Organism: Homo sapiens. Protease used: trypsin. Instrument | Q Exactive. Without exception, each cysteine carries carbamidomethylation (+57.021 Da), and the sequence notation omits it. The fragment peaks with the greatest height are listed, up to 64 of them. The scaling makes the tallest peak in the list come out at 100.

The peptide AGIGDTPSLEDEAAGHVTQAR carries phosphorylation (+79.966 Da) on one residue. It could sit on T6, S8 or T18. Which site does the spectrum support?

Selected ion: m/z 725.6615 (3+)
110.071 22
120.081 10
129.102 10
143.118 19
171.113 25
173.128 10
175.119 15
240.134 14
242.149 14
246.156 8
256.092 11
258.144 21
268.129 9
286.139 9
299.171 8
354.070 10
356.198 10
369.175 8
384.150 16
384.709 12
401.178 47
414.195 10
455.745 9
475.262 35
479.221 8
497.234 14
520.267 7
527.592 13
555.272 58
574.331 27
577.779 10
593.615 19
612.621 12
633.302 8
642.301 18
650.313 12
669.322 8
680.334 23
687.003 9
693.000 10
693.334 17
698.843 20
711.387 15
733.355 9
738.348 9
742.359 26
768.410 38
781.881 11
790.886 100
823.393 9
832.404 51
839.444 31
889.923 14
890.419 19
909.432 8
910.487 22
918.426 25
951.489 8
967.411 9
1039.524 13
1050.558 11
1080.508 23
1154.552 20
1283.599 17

AGIGDT[Phospho]PSLEDEAAGHVTQAR, with T6 as the site. Judged by y14++ at 742.359 and y15++ at 790.886, the fit is to T6 and not to S8. Ion evidence (y4+ at 475.262, y7+ at 768.410 and y15++ at 790.886) fits T6, not T18.

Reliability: fairly confident, 95%
Fragment ions: y1+ +R at 175.119, y2+ +A at 246.156, y4+ +TQ at 475.262, y5+ +V at 574.331, y6+ +H at 711.387, y6++ at 356.198, y7+ +G at 768.410, y7++ at 384.709, y8+ +A at 839.444, y9+ +A at 910.487, y9++ at 455.745, y10+ +E at 1039.524, y10++ at 520.267, y11+ +D at 1154.552, y11++ at 577.779, y12+ +E at 1283.599, y12++ at 642.301, y13++ +L at 698.843, y14++ +S at 742.359, y15++ +P at 790.886, y18++ +GDT[Phospho] at 967.411, b3+ +AGI at 242.149, b4+ +G at 299.171, b5+ +D at 414.195, y12-H2O++ at 633.302, y14-H2O++ at 733.355, y15-H2O++ at 781.881, y16-H3PO4++ at 832.404, y17-H3PO4++ at 889.923, y18-H3PO4++ at 918.426, b6-H3PO4+ at 497.234, precursor-H3PO4+++ at 693.000, internal GI-CO at 143.118, internal GI at 171.113, internal IGD at 286.139, internal GDT[Phospho] at 354.070, imm H at 110.071, precursor-H3PO4+++ 13C at 693.334, y17-H3PO4++ 13C at 890.419